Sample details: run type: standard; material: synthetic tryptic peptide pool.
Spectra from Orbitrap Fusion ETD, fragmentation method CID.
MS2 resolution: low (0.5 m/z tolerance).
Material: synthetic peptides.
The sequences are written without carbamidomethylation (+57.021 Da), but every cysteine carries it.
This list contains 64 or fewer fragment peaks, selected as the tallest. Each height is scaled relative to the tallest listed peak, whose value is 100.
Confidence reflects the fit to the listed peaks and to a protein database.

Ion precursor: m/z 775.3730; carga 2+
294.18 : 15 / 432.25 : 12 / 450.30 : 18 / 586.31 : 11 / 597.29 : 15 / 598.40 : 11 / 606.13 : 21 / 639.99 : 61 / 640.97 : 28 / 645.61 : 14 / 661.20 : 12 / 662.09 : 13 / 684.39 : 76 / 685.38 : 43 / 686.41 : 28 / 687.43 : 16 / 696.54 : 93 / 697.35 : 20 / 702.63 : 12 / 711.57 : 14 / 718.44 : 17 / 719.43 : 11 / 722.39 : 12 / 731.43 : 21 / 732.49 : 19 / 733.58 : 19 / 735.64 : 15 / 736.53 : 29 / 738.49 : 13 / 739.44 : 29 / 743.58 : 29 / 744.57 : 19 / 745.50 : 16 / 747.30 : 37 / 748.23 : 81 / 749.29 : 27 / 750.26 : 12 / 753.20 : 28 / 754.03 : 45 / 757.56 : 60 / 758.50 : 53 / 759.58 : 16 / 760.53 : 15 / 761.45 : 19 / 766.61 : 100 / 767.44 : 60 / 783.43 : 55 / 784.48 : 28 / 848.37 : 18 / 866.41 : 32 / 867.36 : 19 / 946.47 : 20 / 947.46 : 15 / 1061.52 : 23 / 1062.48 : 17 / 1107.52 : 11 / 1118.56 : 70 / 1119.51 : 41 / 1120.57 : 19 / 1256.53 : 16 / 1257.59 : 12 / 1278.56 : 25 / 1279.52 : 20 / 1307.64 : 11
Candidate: SALCGN[Deamidated]YVSFGVFK
Conf.: 0.95
Other possibilities: none found
PTMs: deamidation on N6
Molecular formula: C71H104N16O21S
Mass error: +2.1 ppm
Share of listed intensity explained: 48%
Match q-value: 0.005
Observed mass: 1548.731 Da
Order not fixed by the main ion series: S1-A2, G11-V12, F13-K14
Fragment annotation:
294.18	y2
432.25	b4 or y4-18
450.30	y4
586.31	b6-18
597.29	y5
639.99	y11(2+)
684.39	y6
685.38	y6 iso1
696.54	y12(2+)
766.61	precursor-18(2+)
783.43	y7
784.48	y7 iso1
848.37	b8-18
866.41	b8
867.36	b8 iso1
946.47	y8
947.46	y8 iso1
1061.52	y9
1062.48	y9 iso1
1118.56	y10
1119.51	y10 iso1
1256.53	b12
1257.59	b12 iso1
1278.56	y11
1279.52	y11 iso1